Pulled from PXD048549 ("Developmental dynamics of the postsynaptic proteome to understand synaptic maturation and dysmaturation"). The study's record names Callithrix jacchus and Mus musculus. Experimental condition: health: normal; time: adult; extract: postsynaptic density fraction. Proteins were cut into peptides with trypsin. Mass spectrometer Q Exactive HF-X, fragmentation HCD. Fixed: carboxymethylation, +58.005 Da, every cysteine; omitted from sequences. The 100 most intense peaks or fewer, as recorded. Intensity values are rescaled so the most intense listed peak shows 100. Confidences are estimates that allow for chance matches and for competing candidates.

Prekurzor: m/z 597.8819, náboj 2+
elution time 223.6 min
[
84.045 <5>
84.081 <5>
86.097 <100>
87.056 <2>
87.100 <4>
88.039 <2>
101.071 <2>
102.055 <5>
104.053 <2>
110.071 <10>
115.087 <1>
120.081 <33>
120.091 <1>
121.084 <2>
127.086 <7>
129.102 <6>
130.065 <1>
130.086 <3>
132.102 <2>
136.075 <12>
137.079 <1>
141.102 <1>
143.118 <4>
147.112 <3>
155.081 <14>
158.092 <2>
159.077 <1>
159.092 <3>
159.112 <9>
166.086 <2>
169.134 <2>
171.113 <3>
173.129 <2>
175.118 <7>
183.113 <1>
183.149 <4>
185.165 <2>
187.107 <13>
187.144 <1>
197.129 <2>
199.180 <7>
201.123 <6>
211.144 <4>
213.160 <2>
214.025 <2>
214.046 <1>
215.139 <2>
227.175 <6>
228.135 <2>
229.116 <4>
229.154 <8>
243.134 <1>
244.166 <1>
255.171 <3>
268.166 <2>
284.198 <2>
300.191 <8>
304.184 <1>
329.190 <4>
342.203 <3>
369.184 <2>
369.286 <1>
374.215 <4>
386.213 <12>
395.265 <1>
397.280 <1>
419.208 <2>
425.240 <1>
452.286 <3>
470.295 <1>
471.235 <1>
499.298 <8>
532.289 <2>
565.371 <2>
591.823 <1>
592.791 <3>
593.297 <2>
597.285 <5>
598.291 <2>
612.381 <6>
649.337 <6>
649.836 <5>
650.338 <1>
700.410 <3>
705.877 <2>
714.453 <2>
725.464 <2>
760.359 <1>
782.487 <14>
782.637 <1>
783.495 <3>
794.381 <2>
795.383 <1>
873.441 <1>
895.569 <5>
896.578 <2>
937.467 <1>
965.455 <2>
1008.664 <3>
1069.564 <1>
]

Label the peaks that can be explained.
175.12 (y(1)+ +R) | 329.19 (y(3)+ +PG) | 386.21 (y(4)+ +G) | 499.30 (y(5)+ +L) | 612.38 (y(6)+ +L) | 725.46 (y(7)+ +L) | 782.49 (y(8)+ +G) | 895.57 (y(9)+ +L) | 187.11 (b(2)+ +SV) | 300.19 (b(3)+ +L) | 470.30 (b(5)+ +LG) | 158.09 (y(1)-NH3+) | 369.18 (y(4)-NH3+) | 395.27 (b(4)-H2O+) | 452.29 (b(5)-H2O+) | 565.37 (b(6)-H2O+) | 159.11 (a(2)+) | 127.09 (int. GP-CO) | 143.12 (int. LG-CO) | 155.08 (int. GP) | 171.11 (int. LG) | 185.17 (int. VL-CO) | 199.18 (int. LL-CO) | 213.16 (int. VL) | 227.18 (int. LL) | 268.17 (int. LGP) | 284.20 (int. LLG) | 397.28 (int. LLGL) | 86.10 (L/I immonium) | 87.10 (L/I immonium 13C) | 783.50 (y(8)+ 13C) | 896.58 (y(9)+ 13C)

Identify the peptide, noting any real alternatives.
SVLLGLLLGPGR
ID confidence: 99%

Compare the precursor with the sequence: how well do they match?
The calculated m/z equals 597.8821; accordingly, the error equals -0.3 ppm.

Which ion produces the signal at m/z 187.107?
The peak at m/z 187.107 is the ion b(2)+, which here means the first 2 residues (SV), charge 1+.